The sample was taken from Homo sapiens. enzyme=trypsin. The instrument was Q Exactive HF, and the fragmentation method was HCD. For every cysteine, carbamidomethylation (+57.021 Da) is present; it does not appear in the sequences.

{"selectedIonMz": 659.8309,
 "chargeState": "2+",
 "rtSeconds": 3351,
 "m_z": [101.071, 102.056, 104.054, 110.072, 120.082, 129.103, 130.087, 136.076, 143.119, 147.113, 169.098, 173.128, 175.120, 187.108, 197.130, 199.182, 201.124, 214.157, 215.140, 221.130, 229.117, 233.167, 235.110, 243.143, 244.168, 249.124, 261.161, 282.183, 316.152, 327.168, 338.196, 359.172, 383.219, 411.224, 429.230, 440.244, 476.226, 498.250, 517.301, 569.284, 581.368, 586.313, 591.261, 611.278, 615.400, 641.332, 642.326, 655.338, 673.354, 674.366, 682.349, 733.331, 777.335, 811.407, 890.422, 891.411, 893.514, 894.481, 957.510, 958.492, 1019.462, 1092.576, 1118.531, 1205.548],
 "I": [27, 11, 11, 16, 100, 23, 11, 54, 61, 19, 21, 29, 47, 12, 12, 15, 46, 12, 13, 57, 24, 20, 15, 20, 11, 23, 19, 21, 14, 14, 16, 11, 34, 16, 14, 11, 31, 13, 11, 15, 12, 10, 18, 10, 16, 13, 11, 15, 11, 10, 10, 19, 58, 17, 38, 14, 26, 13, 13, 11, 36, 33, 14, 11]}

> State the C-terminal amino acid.
It is arginine (R).

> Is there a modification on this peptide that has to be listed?
None.

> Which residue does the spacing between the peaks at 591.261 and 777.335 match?
Taking the difference yields 186.074, in agreement with tryptophan (W), residue mass 186.079.

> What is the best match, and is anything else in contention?
  LSVEIWDWDR: very strong, 99%

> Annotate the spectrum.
{"777.335": "y_5", "175.120": "y_1", "201.124": "b_2", "890.422": "y_6", "1019.462": "y_7", "476.226": "y_3", "173.128": "a_2", "282.183": "b_3-H2O", "591.261": "y_4", "411.224": "b_4-H2O", "316.152": "internal SVE", "1118.531": "y_8", "429.230": "b_4", "102.056": "immonium E"}

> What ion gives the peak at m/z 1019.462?
Peak m/z 1019.462 -> y_7: the last 7 residues (EIWDWDR), charge 1+.

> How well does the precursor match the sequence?
Calculated m/z: 659.8250; error: +9.0 ppm.